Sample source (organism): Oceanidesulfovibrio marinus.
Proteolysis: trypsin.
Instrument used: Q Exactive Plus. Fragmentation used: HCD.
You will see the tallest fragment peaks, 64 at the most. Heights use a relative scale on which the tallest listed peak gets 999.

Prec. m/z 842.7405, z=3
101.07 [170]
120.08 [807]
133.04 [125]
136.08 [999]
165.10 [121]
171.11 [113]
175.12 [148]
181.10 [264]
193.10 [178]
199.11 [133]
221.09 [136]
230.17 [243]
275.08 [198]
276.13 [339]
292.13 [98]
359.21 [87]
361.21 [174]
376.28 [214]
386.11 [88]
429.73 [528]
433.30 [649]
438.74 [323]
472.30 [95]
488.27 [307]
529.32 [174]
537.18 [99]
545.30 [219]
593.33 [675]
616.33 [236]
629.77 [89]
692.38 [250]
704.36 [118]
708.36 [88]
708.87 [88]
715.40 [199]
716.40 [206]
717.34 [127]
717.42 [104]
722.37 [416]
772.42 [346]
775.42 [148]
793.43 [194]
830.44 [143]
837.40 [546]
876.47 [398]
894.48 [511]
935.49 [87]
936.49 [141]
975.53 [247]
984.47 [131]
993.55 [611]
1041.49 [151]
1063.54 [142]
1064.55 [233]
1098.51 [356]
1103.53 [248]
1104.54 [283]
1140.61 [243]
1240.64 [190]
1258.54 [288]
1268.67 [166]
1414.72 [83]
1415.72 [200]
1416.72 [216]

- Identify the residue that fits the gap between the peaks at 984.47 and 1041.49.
  Subtraction gives 57.02, which matches the residue mass of glycine (G) (57.02).

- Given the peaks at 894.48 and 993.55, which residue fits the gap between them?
  The gap is 99.07, which matches valine (V), residue mass 99.07.

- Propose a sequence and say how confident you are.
  (tmt)-ELGYTTVFQC(cam)GGFDEC(cam)GK(tmt)
Chance of being right: 0.99

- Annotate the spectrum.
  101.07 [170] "immonium Q"
120.08 [807] "immonium F"
133.04 [125] "immonium C(cam)"
136.08 [999] "immonium Y"
165.10 [121] "?"
171.11 [113] "int(LG)"
175.12 [148] "?"
181.10 [264] "?"
193.10 [178] "int(GY-CO)"
199.11 [133] "?"
221.09 [136] "int(GY)"
230.17 [243] "whole tag"
275.08 [198] "int(C(cam)GG)"
276.13 [339] "int(FQ)"
292.13 [98] "?"
359.21 [87] "b1+"
361.21 [174] "?"
376.28 [214] "y1+"
386.11 [88] "?"
429.73 [528] "?"
433.30 [649] "y2+"
438.74 [323] "?"
472.30 [95] "b2+"
488.27 [307] "?"
529.32 [174] "b3+"
537.18 [99] "?"
545.30 [219] "?"
593.33 [675] "y3+"
616.33 [236] "?"
629.77 [89] "y9++"
692.38 [250] "b4+"
704.36 [118] "y4-H2O+"
708.36 [88] "?"
708.87 [88] "?"
715.40 [199] "?"
716.40 [206] "?"
717.34 [127] "?"
717.42 [104] "?"
722.37 [416] "y4+"
772.42 [346] "?"
775.42 [148] "b5-H2O+"
793.43 [194] "b5+"
830.44 [143] "?"
837.40 [546] "y5+"
876.47 [398] "b6-H2O+"
894.48 [511] "b6+"
935.49 [87] "?"
936.49 [141] "?"
975.53 [247] "b7-H2O+"
984.47 [131] "y6+"
993.55 [611] "b7+"
1041.49 [151] "y7+"
1063.54 [142] "?"
1064.55 [233] "?"
1098.51 [356] "y8+"
1103.53 [248] "?"
1104.54 [283] "?"
1140.61 [243] "b8+"
1240.64 [190] "?"
1258.54 [288] "y9+"
1268.67 [166] "b9+"
1414.72 [83] "?"
1415.72 [200] "?"
1416.72 [216] "?"

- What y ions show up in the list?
  y1, y2, y3, y4, y5, y6, y7, y8 and y9.